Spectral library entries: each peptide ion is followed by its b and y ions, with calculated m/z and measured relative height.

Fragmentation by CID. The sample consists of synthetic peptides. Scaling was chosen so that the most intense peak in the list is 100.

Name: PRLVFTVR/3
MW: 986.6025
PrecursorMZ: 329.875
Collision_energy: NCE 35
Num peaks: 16
175.1190 6 y1
184.1263 8 b3++
188.1212 10 y3++
233.6604 39 b4++
254.1611 13 b2
261.6554 48 y4++
274.1874 29 y2
307.1947 27 b5++
311.1896 3 y5++
357.7185 10 b6++
367.2452 35 b3
375.2350 100 y3
445.7822 5 y7++
466.3136 79 b4
522.3035 56 y4
613.3820 10 b5

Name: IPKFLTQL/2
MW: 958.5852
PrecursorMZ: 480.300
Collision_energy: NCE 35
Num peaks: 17
211.1441 5 b2
243.6574 1 b4++
260.1605 4 y2
339.2391 4 b3
350.7232 3 b6++
361.2082 8 y3
375.2314 10 y6++
414.7525 27 b7++
423.7578 100 y7++
474.2922 6 y4
486.3075 2 b4
599.3915 11 b5
621.3607 5 y5
700.4392 11 b6
749.4556 16 y6
828.4978 8 b7
846.5084 32 y7

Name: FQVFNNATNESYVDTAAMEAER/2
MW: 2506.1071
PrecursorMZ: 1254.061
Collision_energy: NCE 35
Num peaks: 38
375.2027 8 b3
504.2412 12 y4
522.2711 6 b4
628.2848 2 y11++
635.2817 24 y5
636.3140 6 b5
706.3188 36 y6
736.3221 5 y13++
750.3569 4 b6
777.3560 27 y7
793.3436 2 y14++
821.3940 6 b7
843.8674 2 y15++
878.4036 36 y8
879.3860 15 y16++
922.4418 8 b8
936.4074 9 y17++
993.4306 100 y9
1036.4846 26 b9
1066.9651 15 y19++
1092.4990 62 y10
1116.4973 11 y20++
1165.5272 21 b10
1180.5266 6 y21++
1255.5624 1 y11
1342.5944 54 y12
1415.6227 15 b12
1471.6370 30 y13
1514.6910 26 b13
1585.6799 22 y14
1629.7180 12 b14
1686.7275 40 y15
1730.7656 8 b15
1757.7646 20 y16
1801.8027 2 b16
1871.8076 9 y17
1872.8398 12 b17
1985.8505 14 y18

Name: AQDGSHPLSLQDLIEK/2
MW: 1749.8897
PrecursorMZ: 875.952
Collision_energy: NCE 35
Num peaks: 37
276.1554 3 y2
315.1299 2 b3
389.2395 4 y3
459.1834 2 b5
502.3235 16 y4
503.7513 5 b10++
567.7805 11 b11++
578.3346 18 y10++
596.2423 33 b6
617.3505 8 y5
625.2940 7 b12++
646.8641 8 y11++
681.8361 4 b13++
690.3801 2 y12++
693.2951 2 b7
718.8908 38 y13++
738.3781 3 b14++
745.4091 7 y6
776.4043 18 y14++
802.8994 3 b15++
806.3792 12 b8
840.4336 3 y15++
858.4931 31 y7
893.4112 3 b9
945.5251 19 y8
1006.4952 5 b10
1058.6093 6 y9
1134.5538 5 b11
1155.6620 100 y10
1249.5808 22 b12
1292.7208 8 y11
1362.6648 11 b13
1379.7529 1 y12
1436.7744 2 y13
1475.7489 17 b14
1551.8013 2 y14
1604.7915 6 b15

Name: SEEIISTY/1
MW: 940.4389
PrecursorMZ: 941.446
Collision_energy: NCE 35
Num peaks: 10
283.1288 1 y2
346.1245 18 b3
370.1609 3 y3
459.2086 44 b4
483.2449 15 y4
572.2926 100 b5
596.3290 8 y5
659.3246 34 b6
725.3716 20 y6
760.3723 69 b7

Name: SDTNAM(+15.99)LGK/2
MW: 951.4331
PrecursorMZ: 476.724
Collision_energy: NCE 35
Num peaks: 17
147.1128 18 y1
203.0663 42 b2
204.1343 42 y2
268.1490 9 y5++
304.1139 15 b3
317.2183 49 y3
325.1705 9 y6++
418.1569 23 b4
433.2078 42 y8++
464.2537 95 y4
489.1940 9 b5
535.2908 55 y5
636.2294 26 b6
649.3338 60 y6
749.3134 18 b7
750.3815 100 y7
806.3349 18 b8

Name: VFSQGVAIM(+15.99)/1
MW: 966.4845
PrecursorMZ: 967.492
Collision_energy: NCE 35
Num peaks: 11
350.1744 3 y3
449.2428 3 y4
462.2347 2 b4
506.2643 10 y5
519.2562 4 b5
618.3246 27 b6
634.3229 11 y6
689.3617 35 b7
721.3549 34 y7
802.4457 100 b8
868.4233 2 y8

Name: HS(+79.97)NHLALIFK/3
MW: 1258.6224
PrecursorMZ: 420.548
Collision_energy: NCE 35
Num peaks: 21
147.1128 11 y1
260.6783 2 y4++
278.5868 89 b4++
294.1812 19 y2
305.0645 6 b2
335.1289 37 b5++
352.7389 11 y6++
370.6474 45 b6++
407.2653 12 y3
427.1895 25 b7++
478.2898 10 y8++
483.7315 25 b8++
520.3494 40 y4
556.1664 35 b4
557.2657 13 b9++
561.7890 2 y9++
591.3865 100 y5
704.4705 33 y6
740.2875 3 b6
853.3716 7 b7
966.4557 3 b8

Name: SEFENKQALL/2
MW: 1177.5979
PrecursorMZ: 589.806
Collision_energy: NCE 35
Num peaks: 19
217.0819 4 b2
245.1860 8 y2
316.2231 1 y3
364.1503 3 b3
444.2816 2 y4
467.7169 16 b8++
481.7689 12 y8++
493.1929 7 b4
524.2589 100 b9++
546.2902 2 y9++
572.3766 15 y5
607.2358 5 b5
686.4196 6 y6
735.3308 4 b6
815.4622 5 y7
863.3893 5 b7
934.4265 30 b8
962.5306 8 y8
1047.5105 10 b9

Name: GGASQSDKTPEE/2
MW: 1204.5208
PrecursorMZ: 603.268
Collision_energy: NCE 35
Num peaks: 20
273.1194 3 b4
277.1030 2 y2
366.1696 2 b8++
374.1558 84 y3
401.1779 6 b5
465.2198 5 b10++
467.2116 2 y8++
475.2035 14 y4
488.2100 6 b6
510.7276 9 y9++
529.7411 48 b11++
546.2462 5 y10++
574.7570 3 y11++
718.3254 15 y6
731.3318 15 b8
805.3574 39 y7
832.3795 100 b9
933.4160 7 y8
1020.4480 2 y9
1058.4749 12 b11

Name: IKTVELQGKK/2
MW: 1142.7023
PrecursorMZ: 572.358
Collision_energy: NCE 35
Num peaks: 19
242.1863 18 b2
275.2078 2 y2
332.2292 5 y3
343.2340 5 b3
401.2451 1 y7++
406.7475 5 b7++
435.2582 2 b8++
442.3024 7 b4
451.7689 8 y8++
460.2878 3 y4
499.3057 14 b9++
515.8164 30 y9++
684.4291 6 b6
702.4145 17 y6
801.4828 24 y7
812.4876 6 b7
869.5091 3 b8
902.5306 100 y8
997.6041 21 b9

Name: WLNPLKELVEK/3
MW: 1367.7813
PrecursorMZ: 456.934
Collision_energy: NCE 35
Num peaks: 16
147.1128 2 y1
244.6576 1 y4++
276.1554 3 y2
300.1707 22 b2
375.2238 20 y3
376.7263 8 b6++
441.2476 5 b7++
488.3079 9 y4
497.7896 8 b8++
511.2664 2 b4
535.3162 100 y9++
547.3239 2 b9++
591.8583 6 y10++
611.8452 2 b10++
617.3505 12 y5
881.4880 2 b7